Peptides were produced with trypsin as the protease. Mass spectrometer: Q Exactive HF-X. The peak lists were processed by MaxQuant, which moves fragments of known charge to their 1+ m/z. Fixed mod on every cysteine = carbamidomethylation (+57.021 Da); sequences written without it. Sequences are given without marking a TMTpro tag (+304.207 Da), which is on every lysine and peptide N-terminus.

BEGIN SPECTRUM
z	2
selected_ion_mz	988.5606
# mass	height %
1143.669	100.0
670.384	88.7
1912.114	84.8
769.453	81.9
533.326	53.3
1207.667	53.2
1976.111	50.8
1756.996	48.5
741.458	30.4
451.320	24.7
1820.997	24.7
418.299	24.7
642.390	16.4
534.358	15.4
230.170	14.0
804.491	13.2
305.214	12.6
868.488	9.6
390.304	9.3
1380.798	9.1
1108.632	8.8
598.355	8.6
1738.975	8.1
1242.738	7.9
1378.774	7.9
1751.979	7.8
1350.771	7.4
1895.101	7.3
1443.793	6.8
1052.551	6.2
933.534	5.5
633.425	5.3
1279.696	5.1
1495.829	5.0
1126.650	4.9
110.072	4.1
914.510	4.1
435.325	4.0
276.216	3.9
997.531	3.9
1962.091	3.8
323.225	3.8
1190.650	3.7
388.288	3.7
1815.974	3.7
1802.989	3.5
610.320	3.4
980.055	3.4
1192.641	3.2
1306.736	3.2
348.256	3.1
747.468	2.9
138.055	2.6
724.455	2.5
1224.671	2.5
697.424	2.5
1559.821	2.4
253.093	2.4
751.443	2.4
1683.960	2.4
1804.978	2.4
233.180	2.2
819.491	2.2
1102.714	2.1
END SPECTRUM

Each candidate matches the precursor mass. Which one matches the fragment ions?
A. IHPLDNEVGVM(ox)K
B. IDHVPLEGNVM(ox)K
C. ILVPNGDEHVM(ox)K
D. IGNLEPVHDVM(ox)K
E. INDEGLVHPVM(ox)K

B, sequence IDHVPLEGNVM(ox)K.

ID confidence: very high, 99%
Fragment matches: Imm-H (110.07), internal DH (253.09), cleaved tag (305.21), a1 (390.30), b1 (418.30), y1 (451.32), b2 (533.33), y2-CH4SO (534.36), y2 (598.36), internal PLEGNV (610.32), y3-CH4SO (633.43), a3 (642.39), b3 (670.38), y3 (697.42), a4 (741.46), y4-CH4SO (747.47), b4-H2O (751.44), b4 (769.45), y5-CH4SO (804.49), y5 (868.49), y6-CH4SO (933.53), p-NH3++ (980.06), y6 (997.53), b7 (1108.63), y8-CH4SO (1143.67), y8-NH3 (1190.65), y8 (1207.67), y9-CH4SO (1242.74), b9 (1279.70), y9 (1306.74), a10 (1350.77), b10 (1378.77), y10 (1443.79), p (1976.11)